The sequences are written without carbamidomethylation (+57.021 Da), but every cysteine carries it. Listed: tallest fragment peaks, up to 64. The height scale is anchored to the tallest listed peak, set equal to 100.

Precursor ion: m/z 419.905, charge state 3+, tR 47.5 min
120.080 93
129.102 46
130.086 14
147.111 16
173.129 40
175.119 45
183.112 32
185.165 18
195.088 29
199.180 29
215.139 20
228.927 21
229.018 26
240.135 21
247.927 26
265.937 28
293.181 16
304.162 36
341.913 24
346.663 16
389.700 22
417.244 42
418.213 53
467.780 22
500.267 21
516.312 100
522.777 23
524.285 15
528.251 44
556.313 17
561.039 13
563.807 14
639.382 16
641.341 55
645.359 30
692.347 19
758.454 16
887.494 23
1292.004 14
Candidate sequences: {"LEKEIEVLER": 0.99}
Chemical formula: C55H96N14O19; Matched intensity: 30%; Bond coverage: 7 of 9; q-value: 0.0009; Source protein: Paralemmin-1 (PALM, O75781); Organism: Homo sapiens
Assigned peaks:
mz,ion
175.119,y(1)
215.139,a(2)
304.162,y(2)
417.244,y(3)
500.267,b(4)
516.312,y(4)
563.807,y(9)-H2O^2
645.359,y(5)
758.454,y(6)
887.494,y(7)

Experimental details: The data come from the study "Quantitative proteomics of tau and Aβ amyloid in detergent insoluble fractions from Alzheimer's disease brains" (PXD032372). Organism(s): Homo sapiens. Experimental condition: material: frontal cortex; clinical group: Alzheimer's disease. Cleavage enzyme: trypsin. Which instrument and fragmentation? Orbitrap Eclipse and HCD.